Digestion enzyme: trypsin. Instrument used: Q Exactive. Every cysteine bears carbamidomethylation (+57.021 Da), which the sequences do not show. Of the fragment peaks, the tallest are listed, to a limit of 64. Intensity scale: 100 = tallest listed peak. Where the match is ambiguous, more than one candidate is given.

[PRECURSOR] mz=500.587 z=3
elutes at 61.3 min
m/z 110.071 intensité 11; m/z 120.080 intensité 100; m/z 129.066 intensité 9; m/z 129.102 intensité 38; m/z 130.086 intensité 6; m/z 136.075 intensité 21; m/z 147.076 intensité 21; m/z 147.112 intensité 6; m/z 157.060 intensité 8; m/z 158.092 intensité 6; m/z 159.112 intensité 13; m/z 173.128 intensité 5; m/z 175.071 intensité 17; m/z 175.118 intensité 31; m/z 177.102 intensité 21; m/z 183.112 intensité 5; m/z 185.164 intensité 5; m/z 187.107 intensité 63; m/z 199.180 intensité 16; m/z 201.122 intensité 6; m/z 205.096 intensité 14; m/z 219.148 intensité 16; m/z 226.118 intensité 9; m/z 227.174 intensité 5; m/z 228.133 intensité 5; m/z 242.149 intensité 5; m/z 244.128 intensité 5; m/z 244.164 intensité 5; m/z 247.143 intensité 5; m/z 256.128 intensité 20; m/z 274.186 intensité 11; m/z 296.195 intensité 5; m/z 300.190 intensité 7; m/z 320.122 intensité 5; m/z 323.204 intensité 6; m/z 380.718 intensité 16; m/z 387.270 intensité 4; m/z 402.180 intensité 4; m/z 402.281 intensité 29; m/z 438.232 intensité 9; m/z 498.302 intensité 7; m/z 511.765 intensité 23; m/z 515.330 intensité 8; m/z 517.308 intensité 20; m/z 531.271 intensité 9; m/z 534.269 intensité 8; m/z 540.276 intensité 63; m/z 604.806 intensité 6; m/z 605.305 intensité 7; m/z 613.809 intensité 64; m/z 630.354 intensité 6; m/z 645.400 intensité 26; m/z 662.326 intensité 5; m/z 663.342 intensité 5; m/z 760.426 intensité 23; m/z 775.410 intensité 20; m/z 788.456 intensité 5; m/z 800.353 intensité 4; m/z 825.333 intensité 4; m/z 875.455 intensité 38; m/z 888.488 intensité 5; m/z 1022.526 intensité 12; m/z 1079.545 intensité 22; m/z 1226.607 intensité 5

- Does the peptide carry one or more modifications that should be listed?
  None to report.

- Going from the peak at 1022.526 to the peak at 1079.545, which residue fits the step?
  The separation is 57.019, consistent with glycine (G) at residue mass 57.021.

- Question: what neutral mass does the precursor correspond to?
  The neutral mass is 1498.739 Da, from (m/z − 1.00728) × 3.

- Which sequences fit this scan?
  SSVFGFDDKDKVR
Reliability: confident, 99%
Close rivals: none close

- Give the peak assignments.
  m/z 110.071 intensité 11 [?]; m/z 120.080 intensité 100 [Imm-F]; m/z 129.066 intensité 9 [?]; m/z 129.102 intensité 38 [?]; m/z 130.086 intensité 6 [?]; m/z 136.075 intensité 21 [?]; m/z 147.076 intensité 21 [a(2)]; m/z 147.112 intensité 6 [?]; m/z 157.060 intensité 8 [b(2)-H2O]; m/z 158.092 intensité 6 [y(1)-NH3]; m/z 159.112 intensité 13 [int. SV-CO]; m/z 173.128 intensité 5 [?]; m/z 175.071 intensité 17 [b(2)]; m/z 175.118 intensité 31 [y(1)]; m/z 177.102 intensité 21 [int. FG-CO]; m/z 183.112 intensité 5 [?]; m/z 185.164 intensité 5 [?]; m/z 187.107 intensité 63 [int. SV]; m/z 199.180 intensité 16 [?]; m/z 201.122 intensité 6 [?]; m/z 205.096 intensité 14 [int. FG]; m/z 219.148 intensité 16 [int. VF-CO]; m/z 226.118 intensité 9 [?]; m/z 227.174 intensité 5 [?]; m/z 228.133 intensité 5 [?]; m/z 242.149 intensité 5 [?]; m/z 244.128 intensité 5 [int. DK]; m/z 244.164 intensité 5 [?]; m/z 247.143 intensité 5 [int. VF]; m/z 256.128 intensité 20 [b(3)-H2O]; m/z 274.186 intensité 11 [y(2)]; m/z 296.195 intensité 5 [?]; m/z 300.190 intensité 7 [?]; m/z 320.122 intensité 5 [int. GFD]; m/z 323.204 intensité 6 [y(5)²⁺]; m/z 380.718 intensité 16 [y(6)²⁺]; m/z 387.270 intensité 4 [?]; m/z 402.180 intensité 4 [?]; m/z 402.281 intensité 29 [y(3)]; m/z 438.232 intensité 9 [y(7)²⁺]; m/z 498.302 intensité 7 [?]; m/z 511.765 intensité 23 [y(8)²⁺]; m/z 515.330 intensité 8 [?]; m/z 517.308 intensité 20 [y(4)]; m/z 531.271 intensité 9 [y(9)-H2O²⁺]; m/z 534.269 intensité 8 [?]; m/z 540.276 intensité 63 [y(9)²⁺]; m/z 604.806 intensité 6 [y(10)-H2O²⁺]; m/z 605.305 intensité 7 [y(10)-H2O²⁺ isotope]; m/z 613.809 intensité 64 [y(10)²⁺]; m/z 630.354 intensité 6 [?]; m/z 645.400 intensité 26 [y(5)]; m/z 662.326 intensité 5 [?]; m/z 663.342 intensité 5 [y(11)²⁺]; m/z 760.426 intensité 23 [y(6)]; m/z 775.410 intensité 20 [?]; m/z 788.456 intensité 5 [?]; m/z 800.353 intensité 4 [?]; m/z 825.333 intensité 4 [?]; m/z 875.455 intensité 38 [y(7)]; m/z 888.488 intensité 5 [?]; m/z 1022.526 intensité 12 [y(8)]; m/z 1079.545 intensité 22 [y(9)]; m/z 1226.607 intensité 5 [y(10)]

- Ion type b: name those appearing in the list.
  b2.

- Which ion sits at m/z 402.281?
  The peak at m/z 402.281 is assigned to y(3), which represents the last 3 residues (KVR), charge 1+.

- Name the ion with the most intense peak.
  Ion: Imm-F. m/z: 120.080. Corresponds to the immonium ion of phenylalanine.

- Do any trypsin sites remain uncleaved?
  Missed sites: 2, after K9 and K11.